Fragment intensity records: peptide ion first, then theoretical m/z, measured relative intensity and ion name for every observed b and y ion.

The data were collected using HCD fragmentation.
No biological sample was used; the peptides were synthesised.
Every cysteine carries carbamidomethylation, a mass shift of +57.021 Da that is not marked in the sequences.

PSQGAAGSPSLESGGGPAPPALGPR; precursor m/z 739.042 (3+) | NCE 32
175.12,193 [y1] / 185.09,114 [b2] / 272.17,34 [y2] / 305.69,91 [y6²⁺] / 313.15,79 [b3] / 329.19,125 [y3] / 354.21,999 [y7²⁺] / 370.17,34 [b4] /
438.26,102 [y9²⁺] / 441.21,114 [b5] / 442.28,45 [y4] / 466.77,34 [y10²⁺] / 512.25,102 [b6] / 513.31,34 [y5] / 569.27,57 [b7] / 610.37,238 [y6] /
656.30,193 [b8] / 688.37,23 [y15²⁺] / 778.46,102 [y8] / 840.38,114 [b10] / 875.51,601 [y9] / 932.53,136 [y10] / 953.47,68 [b11] / 989.55,148 [y11] /
1016.02,23 [y23²⁺] / 1046.57,148 [y12] / 1082.51,91 [b12] / 1133.61,159 [y13] / 1262.65,57 [y14] / 1340.61,45 [b16]

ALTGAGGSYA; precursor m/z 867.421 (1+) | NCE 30
185.13,573 [b2] / 253.12,999 [y2] / 286.18,246 [b3] / 343.20,720 [b4] / 414.23,950 [b5] / 454.19,393 [y5] / 471.26,442 [b6] / 525.23,311 [y6] /
528.28,557 [b7] / 582.25,491 [y7] / 615.31,672 [b8] / 683.30,786 [y8] / 778.37,197 [b9]

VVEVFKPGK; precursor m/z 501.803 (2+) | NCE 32
147.11,60 [y1] / 199.14,619 [b2] / 204.13,20 [y2] / 288.68,10 [y5²⁺] / 301.19,539 [y3] / 328.19,260 [b3] / 338.21,30 [y6²⁺] / 402.73,90 [y7²⁺] /
427.26,30 [b4] / 429.28,130 [y4] / 452.27,170 [y8²⁺] / 576.35,300 [y5] / 675.42,320 [y6] / 804.46,999 [y7] / 903.53,110 [y8]

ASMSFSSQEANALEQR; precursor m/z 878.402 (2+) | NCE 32
159.08,160 [b2] / 175.12,759 [y1] / 290.12,130 [b3] / 303.18,929 [y2] / 377.15,150 [b4] / 432.22,599 [y3] / 545.30,380 [y4] / 616.34,370 [y5] /
730.38,559 [y6] / 801.42,999 [y7] / 930.46,849 [y8] / 1058.52,490 [y9] / 1145.55,729 [y10] / 1232.59,939 [y11] / 1379.66,160 [y12] / 1466.69,120 [y13]

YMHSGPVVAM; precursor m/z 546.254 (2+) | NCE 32
150.06,979 [y1] / 221.10,649 [y2] / 320.16,40 [y3] / 337.14,60 [b6²⁺] / 386.68,50 [b7²⁺] / 432.17,240 [b3] / 436.21,20 [b8²⁺] / 519.20,140 [b4] /
576.22,200 [b5] / 673.28,70 [b6] / 772.34,999 [b7] / 871.41,589 [b8] / 942.45,160 [b9]

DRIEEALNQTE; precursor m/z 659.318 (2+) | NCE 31
148.06,330 [y1] / 249.11,689 [y2] / 272.14,60 [b2] / 322.16,20 [b5²⁺] / 357.67,80 [b6²⁺] / 377.17,70 [y3] / 385.22,40 [b3] / 414.22,80 [b7²⁺] /
471.24,110 [b8²⁺] / 491.21,60 [y4] / 514.26,160 [b4] / 535.27,280 [b9²⁺] / 585.79,180 [b10²⁺] / 604.29,10 [y5] / 643.30,320 [b5] / 675.33,10 [y6] /
714.34,829 [b6] / 827.43,999 [b7] / 941.47,589 [b8] / 1069.53,440 [b9] / 1170.57,50 [b10]

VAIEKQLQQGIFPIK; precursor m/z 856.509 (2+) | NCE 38
147.11,430 [y1] / 171.11,460 [b2] / 260.20,190 [y2] / 284.20,200 [b3] / 357.25,999 [y3] / 413.24,100 [b4] / 504.32,430 [y4] / 541.33,60 [b5] /
548.31,40 [b10²⁺] / 650.39,50 [y11²⁺] / 669.39,200 [b6] / 674.42,140 [y6] / 782.48,80 [b7] / 802.48,50 [y7] / 910.54,50 [b8] / 930.54,80 [y8] /
1038.59,40 [b9] / 1043.62,160 [y9] / 1095.62,70 [b10] / 1171.68,110 [y10] / 1299.78,90 [y11] / 1428.82,60 [y12]

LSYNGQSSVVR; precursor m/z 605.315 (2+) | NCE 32
175.12,180 [y1] / 201.12,260 [b2] / 274.19,120 [y2] / 364.19,10 [b3] / 373.26,70 [y3] / 423.73,20 [y8²⁺] / 460.29,200 [y4] / 478.23,30 [b4] /
505.26,60 [y9²⁺] / 535.25,20 [b5] / 547.32,609 [y5] / 548.77,20 [y10²⁺] / 675.38,250 [y6] / 732.40,999 [y7] / 846.44,979 [y8] / 1009.51,470 [y9] /
1096.54,370 [y10]

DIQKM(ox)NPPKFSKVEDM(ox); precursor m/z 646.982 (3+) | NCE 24
597.30,500 [y10²⁺] / 791.88,500 [y13²⁺] / 855.91,999 [y14²⁺]